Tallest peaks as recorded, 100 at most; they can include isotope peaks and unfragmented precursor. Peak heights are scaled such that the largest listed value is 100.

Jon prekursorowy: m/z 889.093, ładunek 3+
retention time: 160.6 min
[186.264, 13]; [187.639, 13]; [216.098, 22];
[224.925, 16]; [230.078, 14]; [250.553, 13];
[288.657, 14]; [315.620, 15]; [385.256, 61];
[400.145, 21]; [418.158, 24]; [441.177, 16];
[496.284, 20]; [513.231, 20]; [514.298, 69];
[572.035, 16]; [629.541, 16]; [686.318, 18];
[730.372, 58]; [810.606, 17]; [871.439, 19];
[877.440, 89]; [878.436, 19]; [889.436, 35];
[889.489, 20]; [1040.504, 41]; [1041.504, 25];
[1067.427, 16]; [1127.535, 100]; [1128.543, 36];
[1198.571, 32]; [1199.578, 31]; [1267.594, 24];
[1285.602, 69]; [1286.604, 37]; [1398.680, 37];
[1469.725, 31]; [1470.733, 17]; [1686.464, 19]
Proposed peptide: SDNTLGGSSTYIALSASYFTDEPIR (0.90)
Modifications: none | Protein: Carbohydrate kinase, PfkB family (CT0976, Q8KDR9) | Species: Chlorobaculum tepidum | Stretches of unproven order: S1-T4, L5-I12, T20-D21, P23-R25
Peak assignments: 385.26: y3, 514.30: y4, 730.37: y6, 877.44: y7, 1040.50: y8, 1127.54: y9, 1198.57: y10, 1285.60: y11, 1398.68: y12, 1469.73: y13, 418.16: b4, 496.28: y4-H2O, 400.15: b4-H2O, 513.23: b5-H2O, 216.10: internal-NT, 230.08: internal-DN, 878.44: y7 iso1, 1041.50: y8 iso1, 1128.54: y9 iso1, 1199.58: y10 iso1, 1286.60: y11 iso1, 1470.73: y13 iso1

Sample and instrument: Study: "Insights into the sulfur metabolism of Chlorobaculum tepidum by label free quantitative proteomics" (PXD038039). The sample derives from Chlorobaculum tepidum TLS. The sample: material: whole cell lysate; time: 40 hours post incubation. The digestion used trypsin. The data were collected using HCD fragmentation.